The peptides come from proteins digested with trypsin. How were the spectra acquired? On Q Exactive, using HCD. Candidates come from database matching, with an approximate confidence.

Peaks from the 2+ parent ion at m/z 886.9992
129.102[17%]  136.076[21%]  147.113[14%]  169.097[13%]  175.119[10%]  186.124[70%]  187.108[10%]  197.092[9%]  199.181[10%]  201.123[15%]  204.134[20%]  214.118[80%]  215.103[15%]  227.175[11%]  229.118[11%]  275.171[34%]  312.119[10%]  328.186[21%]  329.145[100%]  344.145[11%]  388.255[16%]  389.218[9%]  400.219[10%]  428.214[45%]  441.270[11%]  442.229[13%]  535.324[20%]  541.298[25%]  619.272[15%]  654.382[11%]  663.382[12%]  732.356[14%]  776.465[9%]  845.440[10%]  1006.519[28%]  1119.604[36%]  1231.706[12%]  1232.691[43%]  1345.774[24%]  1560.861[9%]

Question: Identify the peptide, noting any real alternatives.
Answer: NVDVLLIDDIQFIAGK
Conf.: 0.99

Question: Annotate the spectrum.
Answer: y1 at 147.11, y2 at 204.13, y3 at 275.17, y4 at 388.26, y5 at 535.32, y6 at 663.38, y7 at 776.47, y9 at 1006.52, y10 at 1119.60, y11 at 1232.69, y12 at 1345.77, b2 at 214.12, b3 at 329.15, b4 at 428.21, b5 at 541.30, b6 at 654.38, y1-H2O at 129.10, y2-NH3 at 187.11, b2-NH3 at 197.09, b3-NH3 at 312.12, a2 at 186.12, a4 at 400.22, int LL-CO at 199.18, int ID-CO at 201.12, int VD at 215.10, int LL at 227.18, int ID at 229.12, int DVL at 328.19, int IDD at 344.15, int IQF at 389.22, int DVLL at 441.27

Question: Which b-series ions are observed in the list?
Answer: b2, b3, b4, b5 and b6.

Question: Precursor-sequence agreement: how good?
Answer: The error is +6.7 ppm relative to the theoretical m/z of 886.9933.

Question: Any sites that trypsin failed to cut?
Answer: There are none.

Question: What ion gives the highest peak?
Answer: The signal at m/z 329.145 corresponds to b3, namely the first 3 residues (NVD), charge 1+.